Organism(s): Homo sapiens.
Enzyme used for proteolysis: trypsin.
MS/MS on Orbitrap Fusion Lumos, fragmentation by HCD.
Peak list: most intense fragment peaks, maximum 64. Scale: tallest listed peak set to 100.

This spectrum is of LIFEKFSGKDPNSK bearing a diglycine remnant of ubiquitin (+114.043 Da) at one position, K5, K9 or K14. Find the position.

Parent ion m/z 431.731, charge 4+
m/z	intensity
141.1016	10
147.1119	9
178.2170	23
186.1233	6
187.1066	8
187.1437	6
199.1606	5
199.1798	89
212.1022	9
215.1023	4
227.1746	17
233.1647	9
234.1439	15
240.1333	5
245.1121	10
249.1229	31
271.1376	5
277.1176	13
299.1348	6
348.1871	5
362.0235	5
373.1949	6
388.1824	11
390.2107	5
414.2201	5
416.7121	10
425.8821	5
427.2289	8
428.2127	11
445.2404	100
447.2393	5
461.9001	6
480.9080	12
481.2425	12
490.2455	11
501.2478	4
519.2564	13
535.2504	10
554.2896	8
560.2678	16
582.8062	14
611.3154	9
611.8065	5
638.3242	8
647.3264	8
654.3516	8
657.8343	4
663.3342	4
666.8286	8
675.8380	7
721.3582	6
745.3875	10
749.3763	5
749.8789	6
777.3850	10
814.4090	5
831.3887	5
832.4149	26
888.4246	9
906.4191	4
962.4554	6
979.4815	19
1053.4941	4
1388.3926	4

The position is K5, as in LIFEK[+114.0429]FSGKDPNSK. When tested against y9++ at 490.2455, y8 at 832.4149 and y9 at 979.4815, the placement at K5 holds and the placement at K9 does not. Agreement with y4 at 445.2404, y8 at 832.4149 and y9 at 979.4815 is found for K5 but not for K14.

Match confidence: 99%
Identified fragments: 445.24 y4 | 199.18 a2 | 249.12 internal FE-CO | 832.41 y8 | 979.48 y9 | 227.17 b2 | 560.27 y5 | 234.14 y2 | 277.12 internal FE | 519.26 internal FEK[+114.0429] | 481.24 y9-H2O++ | 428.21 y4-NH3 | 388.18 internal SGKD | 490.25 y9++ | 416.71 y8++ | 745.39 y7 | 147.11 y1 | 611.32 y10++ | 212.10 internal PN | 666.83 y11-H2O++ | 427.23 b10+++ | 675.84 y11++ | 373.19 y7++ | 962.46 y9-NH3 | 186.12 internal GK | 299.13 internal PNS | 749.88 y12++ iso1 | 749.38 y12++ | 390.21 internal K[+114.0429]F | 348.19 y3 | 814.41 y8-H2O | 501.25 internal FEK[+114.0429]-H2O